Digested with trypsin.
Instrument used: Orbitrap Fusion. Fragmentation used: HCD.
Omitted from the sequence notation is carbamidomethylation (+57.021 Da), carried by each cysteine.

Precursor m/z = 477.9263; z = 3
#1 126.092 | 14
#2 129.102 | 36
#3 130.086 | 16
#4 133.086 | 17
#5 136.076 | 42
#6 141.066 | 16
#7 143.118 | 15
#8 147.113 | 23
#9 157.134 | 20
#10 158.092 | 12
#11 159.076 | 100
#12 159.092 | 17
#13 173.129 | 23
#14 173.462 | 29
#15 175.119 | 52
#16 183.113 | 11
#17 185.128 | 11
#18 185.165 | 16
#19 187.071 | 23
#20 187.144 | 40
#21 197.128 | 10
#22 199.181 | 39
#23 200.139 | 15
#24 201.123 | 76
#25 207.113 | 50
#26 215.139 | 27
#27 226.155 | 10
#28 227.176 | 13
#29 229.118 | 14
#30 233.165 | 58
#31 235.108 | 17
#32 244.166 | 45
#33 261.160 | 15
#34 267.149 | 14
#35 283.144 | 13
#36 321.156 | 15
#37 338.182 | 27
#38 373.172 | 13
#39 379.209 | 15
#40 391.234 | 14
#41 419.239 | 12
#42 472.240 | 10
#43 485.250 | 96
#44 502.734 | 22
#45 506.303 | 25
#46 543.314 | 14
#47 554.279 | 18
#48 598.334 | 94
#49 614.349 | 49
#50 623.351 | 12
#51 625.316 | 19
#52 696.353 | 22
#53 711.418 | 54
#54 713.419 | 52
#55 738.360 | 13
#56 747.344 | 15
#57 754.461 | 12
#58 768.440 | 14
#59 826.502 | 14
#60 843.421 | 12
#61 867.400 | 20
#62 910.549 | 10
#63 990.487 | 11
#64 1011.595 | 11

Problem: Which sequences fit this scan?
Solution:
- DASFTGVHILFPK - 0.99

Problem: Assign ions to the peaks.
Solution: 147.11 (y1), 244.17 (y2), 391.23 (y3), 754.46 (y6), 910.55 (y8), 1011.60 (y9), 506.30 (y9++), 623.35 (y11++), 187.07 (b2), 129.10 (y1-H2O), 130.09 (y1-NH3), 226.16 (y2-H2O), 614.35 (y11-H2O++), 159.08 (a2)

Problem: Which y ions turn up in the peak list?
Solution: y1, y2, y3, y6, y8, y9 and y11.

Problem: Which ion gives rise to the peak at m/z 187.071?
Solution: The annotation at m/z 187.071 is b2, which stands for the first 2 residues (DA), charge 1+.

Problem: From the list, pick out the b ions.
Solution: b2.